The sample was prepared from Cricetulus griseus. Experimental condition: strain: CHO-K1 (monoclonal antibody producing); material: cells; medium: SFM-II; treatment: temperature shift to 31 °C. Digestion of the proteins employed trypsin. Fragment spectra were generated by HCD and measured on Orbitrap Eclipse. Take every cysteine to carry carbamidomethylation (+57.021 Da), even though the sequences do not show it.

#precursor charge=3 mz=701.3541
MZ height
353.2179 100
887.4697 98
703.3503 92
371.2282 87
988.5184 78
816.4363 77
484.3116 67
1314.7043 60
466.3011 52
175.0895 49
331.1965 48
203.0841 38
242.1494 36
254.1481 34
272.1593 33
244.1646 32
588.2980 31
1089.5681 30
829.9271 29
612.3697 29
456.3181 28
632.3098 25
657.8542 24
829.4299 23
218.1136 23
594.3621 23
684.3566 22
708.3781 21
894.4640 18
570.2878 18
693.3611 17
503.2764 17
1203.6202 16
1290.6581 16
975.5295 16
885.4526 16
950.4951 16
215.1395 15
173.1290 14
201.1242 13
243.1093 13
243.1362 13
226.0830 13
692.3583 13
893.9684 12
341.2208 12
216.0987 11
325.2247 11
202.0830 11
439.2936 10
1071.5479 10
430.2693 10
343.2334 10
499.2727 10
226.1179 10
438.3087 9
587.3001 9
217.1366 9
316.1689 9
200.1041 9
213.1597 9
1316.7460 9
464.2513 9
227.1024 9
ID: AMLENQTPELFQDVNKPK
Estimated confidence: 90%
Molecular formula: C92H148N24O30S
Calculated mass: 2101.0514 Da
Mass error: -5.2 ppm
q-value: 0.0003
Order not shown by the fragments: A1-M2, N5-Q6, P8-L10, F11-K16, P17-K18
Annotated peaks: a2 at 175.0895 | b2 at 203.0841 | y2 at 244.1646 | b3 at 316.1689 | y11++ at 657.8542 | y12++ at 708.3781 | y14++ at 829.4299 | y14++ isotope at 829.9271 | y16++ at 950.4951 | y8 at 975.5295 | y11 at 1314.7043